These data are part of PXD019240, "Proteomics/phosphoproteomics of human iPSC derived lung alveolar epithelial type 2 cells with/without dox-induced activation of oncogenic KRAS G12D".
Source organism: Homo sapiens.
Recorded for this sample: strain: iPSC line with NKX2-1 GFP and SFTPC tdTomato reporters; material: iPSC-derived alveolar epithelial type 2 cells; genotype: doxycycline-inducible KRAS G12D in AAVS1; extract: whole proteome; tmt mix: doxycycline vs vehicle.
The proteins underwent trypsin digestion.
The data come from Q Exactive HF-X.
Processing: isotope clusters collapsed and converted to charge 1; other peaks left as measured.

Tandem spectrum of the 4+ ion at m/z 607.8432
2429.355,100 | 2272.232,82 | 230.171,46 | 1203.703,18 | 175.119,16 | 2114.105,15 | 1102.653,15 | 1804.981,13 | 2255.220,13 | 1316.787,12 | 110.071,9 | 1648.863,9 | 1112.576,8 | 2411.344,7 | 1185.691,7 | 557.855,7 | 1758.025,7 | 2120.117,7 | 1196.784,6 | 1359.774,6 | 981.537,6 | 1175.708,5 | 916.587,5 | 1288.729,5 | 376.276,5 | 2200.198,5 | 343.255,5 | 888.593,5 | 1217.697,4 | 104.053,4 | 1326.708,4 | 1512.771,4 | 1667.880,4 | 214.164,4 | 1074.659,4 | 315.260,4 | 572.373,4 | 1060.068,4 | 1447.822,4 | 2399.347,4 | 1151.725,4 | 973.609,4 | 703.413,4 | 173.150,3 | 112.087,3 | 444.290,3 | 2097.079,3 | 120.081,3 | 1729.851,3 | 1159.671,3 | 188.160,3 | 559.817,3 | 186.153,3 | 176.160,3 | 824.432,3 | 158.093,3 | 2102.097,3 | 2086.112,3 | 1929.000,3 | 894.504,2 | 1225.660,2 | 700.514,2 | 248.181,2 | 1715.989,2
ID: [TMT6plex]-LK[TMT6plex]SEGETIMSSSMGK[TMT6plex]R
Reliability: 0.99
Mods: a TMT 6/10/11-plex tag on the N-terminus, a TMT 6/10/11-plex tag on K2 and a TMT 6/10/11-plex tag on K15
Monoisotopic mass: 2427.3434 Da
Precursor error: +0.1 ppm
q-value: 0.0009
Neutral mass: 2427.344 Da
Assigned peaks: immonium M (104.053) | immonium R-NH3 (112.087) | y1-NH3 (158.093) | y1 (175.119) | tag ion (230.171) | a1 (315.260) | b1 (343.255) | y3-NH3 (572.373) | b2 (700.514) | y4-NH3 (703.413) | a4 (888.593) | y6 (894.504) | b4 (916.587) | b5 (973.609) | y7 (981.537) | a6 (1074.659) | b6 (1102.653) | y8 (1112.576) | a7 (1175.708) | b7-H2O (1185.691) | b7 (1203.703) | y9 (1225.660) | b8 (1316.787) | y10 (1326.708) | b9 (1447.822) | y12 (1512.771) | y15 (2086.112)